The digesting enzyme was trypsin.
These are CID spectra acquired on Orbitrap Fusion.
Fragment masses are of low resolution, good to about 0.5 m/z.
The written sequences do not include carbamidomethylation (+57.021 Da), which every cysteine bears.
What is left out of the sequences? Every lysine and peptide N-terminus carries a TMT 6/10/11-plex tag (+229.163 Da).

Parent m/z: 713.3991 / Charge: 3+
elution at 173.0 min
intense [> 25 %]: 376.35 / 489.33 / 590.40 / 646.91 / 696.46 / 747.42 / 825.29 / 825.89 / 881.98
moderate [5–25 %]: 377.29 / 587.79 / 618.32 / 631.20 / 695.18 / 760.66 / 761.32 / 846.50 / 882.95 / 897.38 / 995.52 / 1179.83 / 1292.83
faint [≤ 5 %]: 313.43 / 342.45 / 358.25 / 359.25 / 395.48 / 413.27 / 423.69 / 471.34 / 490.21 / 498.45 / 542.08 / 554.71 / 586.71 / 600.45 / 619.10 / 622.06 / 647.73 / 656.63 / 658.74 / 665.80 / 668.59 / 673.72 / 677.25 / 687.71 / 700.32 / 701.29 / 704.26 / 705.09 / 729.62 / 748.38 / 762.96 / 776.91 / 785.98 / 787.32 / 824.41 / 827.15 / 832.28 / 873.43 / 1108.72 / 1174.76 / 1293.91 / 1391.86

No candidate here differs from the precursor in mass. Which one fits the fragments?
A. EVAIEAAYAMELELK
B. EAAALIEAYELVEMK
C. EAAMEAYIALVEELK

C, i.e. EAAMEAYIALVEELK. b and y ions matched in the spectrum: 4 for A, 3 for B and 14 for C.

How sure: 0.99
Labelled peaks:
358.25  y1-H2O+
376.35  y1+
377.29  y1+ isotope
489.33  y2+
490.21  y2+ isotope
498.45  b7++
590.40  b9++
600.45  y3-H2O+
618.32  y3+
646.91  b10++
696.46  b11++
747.42  y4+
748.38  y4+ isotope
760.66  b12++
761.32  b5+
825.89  b13++
832.28  b6+
846.50  y5+
881.98  b14++
995.52  b7+
1108.72  b8+
1292.83  b10+
1293.91  b10+ isotope
1391.86  b11+